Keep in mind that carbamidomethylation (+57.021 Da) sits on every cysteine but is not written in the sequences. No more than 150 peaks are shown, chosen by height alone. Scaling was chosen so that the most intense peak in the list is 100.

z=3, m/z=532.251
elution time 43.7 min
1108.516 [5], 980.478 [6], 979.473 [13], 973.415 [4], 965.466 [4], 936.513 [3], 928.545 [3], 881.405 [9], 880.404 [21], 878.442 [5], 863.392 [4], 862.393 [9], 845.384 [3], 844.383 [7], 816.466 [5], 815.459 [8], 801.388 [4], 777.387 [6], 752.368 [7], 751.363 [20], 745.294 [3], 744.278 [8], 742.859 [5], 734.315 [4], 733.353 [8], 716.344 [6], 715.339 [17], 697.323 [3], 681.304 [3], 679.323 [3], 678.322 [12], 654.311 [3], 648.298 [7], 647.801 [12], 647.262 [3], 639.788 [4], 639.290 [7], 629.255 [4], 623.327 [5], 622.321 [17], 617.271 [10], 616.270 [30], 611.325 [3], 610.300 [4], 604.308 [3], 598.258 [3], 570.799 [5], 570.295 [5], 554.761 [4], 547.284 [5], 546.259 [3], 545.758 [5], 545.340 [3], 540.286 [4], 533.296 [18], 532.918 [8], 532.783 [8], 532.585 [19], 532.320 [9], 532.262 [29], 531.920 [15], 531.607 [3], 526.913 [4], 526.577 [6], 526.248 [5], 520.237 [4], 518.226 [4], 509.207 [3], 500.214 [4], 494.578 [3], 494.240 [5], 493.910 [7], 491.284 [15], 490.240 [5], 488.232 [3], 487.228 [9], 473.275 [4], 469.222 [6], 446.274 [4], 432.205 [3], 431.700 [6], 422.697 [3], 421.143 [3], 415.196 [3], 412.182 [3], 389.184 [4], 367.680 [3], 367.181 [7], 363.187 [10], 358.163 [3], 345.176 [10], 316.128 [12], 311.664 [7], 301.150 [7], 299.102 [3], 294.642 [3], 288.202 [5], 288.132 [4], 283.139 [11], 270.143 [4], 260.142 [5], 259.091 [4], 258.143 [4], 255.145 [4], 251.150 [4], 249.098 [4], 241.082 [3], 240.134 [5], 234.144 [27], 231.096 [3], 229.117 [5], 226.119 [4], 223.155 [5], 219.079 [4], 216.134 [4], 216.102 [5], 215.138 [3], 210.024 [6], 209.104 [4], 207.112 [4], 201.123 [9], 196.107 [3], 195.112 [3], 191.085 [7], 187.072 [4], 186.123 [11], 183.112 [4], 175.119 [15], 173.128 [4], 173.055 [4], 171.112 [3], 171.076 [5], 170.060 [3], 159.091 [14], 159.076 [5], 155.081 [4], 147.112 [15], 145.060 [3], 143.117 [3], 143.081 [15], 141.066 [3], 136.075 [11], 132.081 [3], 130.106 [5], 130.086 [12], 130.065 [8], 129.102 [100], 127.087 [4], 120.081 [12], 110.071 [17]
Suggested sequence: DGKWEVEEMKESK
Posterior probability: 0.99
Alternative assignments: none found
Modifications: none
Elemental formula: C68H107N17O25S
Monoisotopic mass: 1593.7345 Da
Protein: Calnexin (CANX, P27824)
Location: 101-113
Observed mass: 1593.731 Da
Stretches of unproven order: none
Annotated peaks: 129.102 y1-H2O, 616.270 b5, 234.144 y2, 880.404 y7, 751.363 y6, 622.321 y5, 715.339 b6, 491.284 y4, 147.112 y1, 159.091 immonium W, 979.473 y8, 647.801 y10^2, 316.128 internal WE, 130.086 y1-NH3, 283.139 b3-H2O, 186.123 internal GK, 345.176 y3-H2O, 617.271 b5+i, 363.187 y3, 862.393 y7-H2O, 881.405 y7+i, 487.228 b4, 201.123 internal EV-CO, 733.353 y6-H2O, 844.383 b7, 301.150 b3, 639.290 y10-NH3^2, 493.910 y12^3, 311.664 y5^2, 367.181 y6-H2O^2, 752.368 y6+i, 648.298 y10^2+i, 431.700 y7-H2O^2, 526.577 precursor-NH3^3, 980.478 y8+i, 469.222 b4-H2O, 716.344 b6+i, 526.248 precursor-H2O^3, 490.240 y8^2, 623.327 y5+i, 229.117 internal EV, 260.142 internal MK, 545.758 y9-H2O^2, 494.240 y12^3+i, 130.106 y1-H2O+i, 1108.516 y9, 240.134 internal KE-H2O, 258.143 internal KE, 518.226 internal EEMK, 526.913 precursor-NH3^3+i, 259.091 internal EE, 216.134 y2-H2O, 554.761 y9^2, 863.392 y7-H2O+i, 973.415 b8, 639.788 y10-NH3^2+i, 389.184 internal EMK, 473.275 y4-H2O, 288.132 internal WE-CO, 173.055 b2, 697.323 b6-H2O, 845.384 b7+i, 681.304 b11^2, 367.680 y6-H2O^2+i, 598.258 b5-H2O, 432.205 y10^3, 145.060 a2, 488.232 b4+i, 241.082 internal EE-H2O, 494.578 y12^3+2i, 415.196 internal WEV, 604.308 y5-H2O, 546.259 y9-H2O^2+i, 231.096 internal EE-CO, 422.697 b7^2

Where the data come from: Organism(s): Homo sapiens. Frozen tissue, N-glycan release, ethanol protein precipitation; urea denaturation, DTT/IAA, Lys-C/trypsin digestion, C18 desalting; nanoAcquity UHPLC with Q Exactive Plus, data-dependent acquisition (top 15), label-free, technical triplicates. Experimental condition: material: lung tissue; clinical group: adjacent non-malignant lung tissue; method: nanoLC-MS/MS, Q Exactive Plus, data-dependent, label-free. Which fragmentation method? HCD.